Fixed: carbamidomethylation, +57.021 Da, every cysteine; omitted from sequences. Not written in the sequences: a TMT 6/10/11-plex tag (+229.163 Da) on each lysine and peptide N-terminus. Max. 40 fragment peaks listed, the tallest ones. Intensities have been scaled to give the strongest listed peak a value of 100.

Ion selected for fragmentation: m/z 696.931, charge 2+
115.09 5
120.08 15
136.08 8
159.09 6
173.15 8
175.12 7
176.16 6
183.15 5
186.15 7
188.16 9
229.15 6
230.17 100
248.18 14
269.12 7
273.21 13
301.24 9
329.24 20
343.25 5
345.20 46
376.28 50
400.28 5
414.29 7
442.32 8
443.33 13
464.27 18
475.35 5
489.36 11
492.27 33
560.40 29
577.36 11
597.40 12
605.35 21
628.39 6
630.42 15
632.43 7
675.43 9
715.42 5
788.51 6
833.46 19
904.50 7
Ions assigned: 376.28 -> y1, 489.36 -> y2, 560.40 -> y3, 675.43 -> y4, 788.51 -> y5, 345.20 -> b1, 492.27 -> b2, 605.35 -> b3, 833.46 -> b5, 904.50 -> b6, 464.27 -> a2, 577.36 -> a3, 120.08 -> immonium F, 230.17 -> cleaved tag
Top hit: DFIIDALK, almost certain
Modifications: only the fixed ones | Elemental formula: C60[13C]8H111N11[15N]2O17 | Theoretical neutral mass: 1391.8430 Da | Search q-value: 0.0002 | Precursor neutral mass: 1391.847 Da

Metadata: The sample was obtained from Emiliania huxleyi. Enzyme used for proteolysis: trypsin. Data were collected with HCD fragmentation on Q Exactive HF.